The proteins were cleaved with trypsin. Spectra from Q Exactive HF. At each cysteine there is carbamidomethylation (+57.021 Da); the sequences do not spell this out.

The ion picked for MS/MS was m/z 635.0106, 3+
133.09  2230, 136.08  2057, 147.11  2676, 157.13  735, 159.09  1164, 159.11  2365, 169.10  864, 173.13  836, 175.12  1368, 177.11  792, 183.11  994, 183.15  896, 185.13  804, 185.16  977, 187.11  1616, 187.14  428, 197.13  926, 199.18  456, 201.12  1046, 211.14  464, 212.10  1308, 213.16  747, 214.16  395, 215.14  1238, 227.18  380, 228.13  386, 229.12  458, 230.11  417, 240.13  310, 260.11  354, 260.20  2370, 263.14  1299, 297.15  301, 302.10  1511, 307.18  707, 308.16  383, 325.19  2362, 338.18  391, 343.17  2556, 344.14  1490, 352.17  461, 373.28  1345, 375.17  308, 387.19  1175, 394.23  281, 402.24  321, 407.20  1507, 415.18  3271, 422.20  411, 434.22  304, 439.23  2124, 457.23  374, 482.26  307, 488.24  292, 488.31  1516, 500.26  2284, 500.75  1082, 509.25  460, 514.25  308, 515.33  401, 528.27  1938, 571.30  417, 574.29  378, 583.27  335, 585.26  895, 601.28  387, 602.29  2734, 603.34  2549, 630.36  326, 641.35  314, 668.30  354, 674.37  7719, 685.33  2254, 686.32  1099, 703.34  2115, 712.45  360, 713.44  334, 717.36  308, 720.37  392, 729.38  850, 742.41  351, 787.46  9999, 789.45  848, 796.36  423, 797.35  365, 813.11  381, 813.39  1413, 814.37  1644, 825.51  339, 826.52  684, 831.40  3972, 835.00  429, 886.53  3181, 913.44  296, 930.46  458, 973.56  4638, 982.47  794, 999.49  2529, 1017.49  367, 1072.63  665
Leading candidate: NPLNYTQVSVIADDILK
Estimated confidence: 0.50
Also possible: NPLNYTQVSVLADDILK, 0.50
Mass alone cannot separate the I and L versions.
Fragment assignments, assuming the first:
136.08  imm. Y
147.11  y1
157.13  IA-CO internal
159.11  VS-CO internal
169.10  VS-H2O internal
183.15  PL-CO internal
185.13  IA internal
185.16  VI-CO internal
187.11  VS internal
187.14  y3++
199.18  IL-CO internal
201.12  DI-CO internal
211.14  PL internal
212.10  b2
213.16  VI internal
227.18  IL internal
228.13  LN internal
229.12  DI internal
230.11  TQ internal
260.20  y2
302.10  ADD internal
307.18  b3-H2O
308.16  b3-NH3
325.19  b3
344.14  DDI internal
373.28  y3
394.23  y7++
415.18  IADD internal
422.20  b4-NH3
439.23  b4
457.23  DDIL internal
488.31  y4
585.26  b5-NH3
602.29  b5
603.34  y5
674.37  y6
685.33  b6-H2O
686.32  b6-NH3
703.34  b6
717.36  PLNYTQ internal
787.46  y7
813.39  b7-H2O
814.37  b7-NH3
831.40  b7
886.53  y8
913.44  b8-NH3
930.46  b8
973.56  y9
999.49  b9-H2O
1017.49  b9
1072.63  y10